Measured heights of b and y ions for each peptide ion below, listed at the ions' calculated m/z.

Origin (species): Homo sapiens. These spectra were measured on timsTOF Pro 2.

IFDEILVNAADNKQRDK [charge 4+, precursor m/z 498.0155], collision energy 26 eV
376.187 44 b3
487.754 45 y8 2+
505.229 49 b4
523.273 59 y9 2+
580.294 84 y10 2+
618.313 23 b5
629.829 100 y11 2+
674.394 40 y5
686.371 16 y12 2+
731.397 42 b6
788.437 28 y6
830.466 18 b7
903.464 30 y7
974.501 39 y8

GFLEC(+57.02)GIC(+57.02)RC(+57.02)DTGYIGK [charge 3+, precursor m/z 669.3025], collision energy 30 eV
204.134 22 y2
205.097 32 b2
318.181 28 b3
447.224 26 b4
535.258 27 y9 2+
537.303 11 y5
607.254 27 b5
615.274 34 y10 2+
638.351 21 y6
664.276 10 b6
671.816 30 y11 2+
700.326 33 y12 2+
753.378 20 y7
777.360 10 b7
780.342 62 y13 2+
844.863 100 y14 2+
845.345 25 b14 2+
901.405 68 y15 2+
901.887 33 b15 2+
913.408 11 y8
1093.492 20 b9
1229.540 19 y10

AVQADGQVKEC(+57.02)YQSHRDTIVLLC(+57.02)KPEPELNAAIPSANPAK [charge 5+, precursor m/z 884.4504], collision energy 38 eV
218.150 32 y2
342.687 44 y7 2+
399.229 30 y8 2+
429.246 22 y4
485.235 29 b5
500.283 28 y5
527.288 19 y11 2+
587.315 18 y6
684.367 100 y7
797.452 33 y8
868.489 26 y9
939.526 21 y10
1010.530 28 y19 2+
1143.550 26 b20 2+
1200.092 26 b21 2+
1256.634 40 b22 2+